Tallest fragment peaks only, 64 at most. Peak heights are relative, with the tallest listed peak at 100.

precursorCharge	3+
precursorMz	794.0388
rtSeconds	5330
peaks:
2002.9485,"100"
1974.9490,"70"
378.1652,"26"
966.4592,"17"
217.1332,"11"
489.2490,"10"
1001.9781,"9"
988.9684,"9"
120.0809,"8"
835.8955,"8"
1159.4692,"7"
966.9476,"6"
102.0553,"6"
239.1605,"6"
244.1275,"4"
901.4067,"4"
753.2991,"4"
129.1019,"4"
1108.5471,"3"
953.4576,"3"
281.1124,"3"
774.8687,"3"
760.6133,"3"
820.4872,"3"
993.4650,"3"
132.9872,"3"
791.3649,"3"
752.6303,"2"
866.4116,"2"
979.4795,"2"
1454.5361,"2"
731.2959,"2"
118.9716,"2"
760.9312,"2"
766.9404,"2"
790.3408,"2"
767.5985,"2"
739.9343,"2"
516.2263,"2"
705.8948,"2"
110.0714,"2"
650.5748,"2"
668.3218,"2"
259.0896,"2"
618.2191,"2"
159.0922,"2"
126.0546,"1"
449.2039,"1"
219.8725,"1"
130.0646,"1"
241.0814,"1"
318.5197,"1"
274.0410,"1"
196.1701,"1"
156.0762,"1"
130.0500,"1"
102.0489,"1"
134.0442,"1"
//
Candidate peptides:
1. RGQAEETEEELEIRFNAPFD (confidence 90%)
Mods: none; Monoisotopic mass: 2379.0979 Da; Matched intensity: 69%; Protein: Appetite-regulating hormone (Ghrl, Q9EQX0); Precursor neutral mass: 2379.095 Da
Interpreted peaks: 134.0442 = y1, 281.1124 = y2, 378.1652 = y3, 449.2039 = y4, 866.4116 = y7, 1108.5471 = y9, 901.4067 = b8, 1159.4692 = b10, 835.8955 = b14^2, 966.4592 = b16^2, 2002.9485 = b17, 1001.9781 = b17^2, 993.4650 = b17-NH3^2, 1974.9490 = a17, 102.0553 = immonium E, 120.0809 = immonium F

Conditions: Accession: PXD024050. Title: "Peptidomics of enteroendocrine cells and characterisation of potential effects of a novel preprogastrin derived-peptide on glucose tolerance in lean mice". The sample analysed here came from Mus musculus. No protease was used to prepare these peptides. The mass spectrometer used for acquisition was Q Exactive.